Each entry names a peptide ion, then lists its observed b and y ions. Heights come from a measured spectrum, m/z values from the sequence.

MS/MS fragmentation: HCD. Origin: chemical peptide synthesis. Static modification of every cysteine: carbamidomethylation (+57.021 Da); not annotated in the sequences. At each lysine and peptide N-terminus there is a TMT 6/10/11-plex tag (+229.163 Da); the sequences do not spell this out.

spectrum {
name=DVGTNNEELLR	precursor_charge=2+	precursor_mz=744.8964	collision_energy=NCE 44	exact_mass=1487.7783
"m/z (Th)","I","label"
"175.119","100","y1+"
"288.203","12","y2+"
"345.197","98","b1+"
"401.287","18","y3+"
"444.266","19","b2+"
"501.287","20","b3+"
"530.330","10","y4+"
"602.335","11","b4+"
"659.372","2","y5+"
"716.378","15","b5+"
"773.415","2","y6+"
"830.421","11","b6+"
"887.458","2","y7+"
"959.463","7","b7+"
"1045.527","4","y9+"
"1088.506","5","b8+"
"1144.596","10","y10+"
}

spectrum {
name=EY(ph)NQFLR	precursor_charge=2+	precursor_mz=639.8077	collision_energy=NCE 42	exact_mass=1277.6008
"m/z (Th)","I","label"
"175.119","100","y1+"
"288.203","14","y2+"
"359.213","18","b1+"
"435.271","10","y3+"
"563.330","7","y4+"
"602.242","9","b2+"
"716.285","23","b3+"
"844.344","26","b4+"
"920.403","8","y6+"
"991.412","6","b5+"
"1104.496","8","b6+"
}

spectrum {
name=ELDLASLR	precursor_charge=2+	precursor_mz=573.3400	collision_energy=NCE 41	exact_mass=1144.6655
"m/z (Th)","I","label"
"175.119","65","y1+"
"288.203","8","y2+"
"359.213","29","b1+"
"375.235","6","y3+"
"446.272","7","y4+"
"472.297","13","b2+"
"559.356","77","y5+"
"587.324","100","b3+"
"674.383","9","y6+"
"700.408","45","b4+"
"771.445","36","b5+"
"787.467","20","y7+"
"858.477","22","b6+"
}

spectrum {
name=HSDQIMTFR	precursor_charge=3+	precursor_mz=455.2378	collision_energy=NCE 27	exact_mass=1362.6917
"m/z (Th)","I","label"
"175.119","33","y1+"
"184.118","27","b1++"
"227.634","16","b2++"
"277.641","3","y4++"
"285.148","100","b3++"
"322.187","17","y2+"
"349.177","84","b4++"
"367.229","50","b1+"
"405.719","4","b5++"
"423.235","74","y3+"
"454.261","13","b2+"
}

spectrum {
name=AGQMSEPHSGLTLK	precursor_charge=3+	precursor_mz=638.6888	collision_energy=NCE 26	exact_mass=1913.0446
"m/z (Th)","I","label"
"301.207","3","b1+"
"358.229","1","b2+"
"376.276","25","y1+"
"486.287","6","b3+"
"489.360","20","y2+"
"492.806","11","y7++"
"534.261","43","b8++"
"541.332","81","y8++"
"577.777","30","b9++"
"590.407","42","y3+"
"606.287","19","b10++"
"617.328","10","b4+"
"662.829","23","b11++"
"703.492","12","y4+"
"704.360","17","b5+"
"713.353","7","b12++"
"760.513","39","y5+"
"769.895","5","b13++"
"807.430","4","y13++"
"833.402","100","b6+"
"847.545","56","y6+"
"930.455","5","b7+"
"984.604","6","y7+"
"1067.514","1","b8+"
"1081.657","4","y8+"
}